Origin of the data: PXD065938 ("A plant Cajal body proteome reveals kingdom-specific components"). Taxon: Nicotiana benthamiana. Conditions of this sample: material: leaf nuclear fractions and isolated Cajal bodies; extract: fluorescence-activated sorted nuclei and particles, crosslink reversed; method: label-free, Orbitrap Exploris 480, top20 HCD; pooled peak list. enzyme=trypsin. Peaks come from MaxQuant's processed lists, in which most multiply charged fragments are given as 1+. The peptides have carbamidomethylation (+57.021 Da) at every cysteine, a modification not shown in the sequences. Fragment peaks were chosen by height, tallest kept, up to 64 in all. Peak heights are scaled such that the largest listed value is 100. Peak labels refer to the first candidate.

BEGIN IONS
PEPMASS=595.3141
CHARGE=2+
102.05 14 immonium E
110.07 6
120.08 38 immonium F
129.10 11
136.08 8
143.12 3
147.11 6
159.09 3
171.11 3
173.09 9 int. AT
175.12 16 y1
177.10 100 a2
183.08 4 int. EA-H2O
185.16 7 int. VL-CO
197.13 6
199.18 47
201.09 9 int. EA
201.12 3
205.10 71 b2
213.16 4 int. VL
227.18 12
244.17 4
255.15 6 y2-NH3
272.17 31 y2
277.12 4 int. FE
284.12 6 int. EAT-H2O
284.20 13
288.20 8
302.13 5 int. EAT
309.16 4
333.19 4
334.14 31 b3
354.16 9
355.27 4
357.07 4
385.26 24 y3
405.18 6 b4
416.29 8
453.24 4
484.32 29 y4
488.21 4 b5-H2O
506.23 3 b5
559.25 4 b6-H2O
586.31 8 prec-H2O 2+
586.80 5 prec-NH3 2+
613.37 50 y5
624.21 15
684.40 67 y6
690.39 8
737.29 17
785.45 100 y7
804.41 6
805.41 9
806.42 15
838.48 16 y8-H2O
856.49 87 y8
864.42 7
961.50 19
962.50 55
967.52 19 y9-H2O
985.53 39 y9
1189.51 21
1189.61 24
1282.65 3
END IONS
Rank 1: GFEATAEVLPR
Confidence in the match: 99%
Formula: C53H84N14O17
Calculated monoisotopic mass: 1188.6139 Da
Mass error: -0.2 ppm
Share of listed intensity explained: 69%
Bond coverage: 9 of 10
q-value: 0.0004
Precursor neutral mass: 1188.614 Da
Stretches of unproven order: G1-F2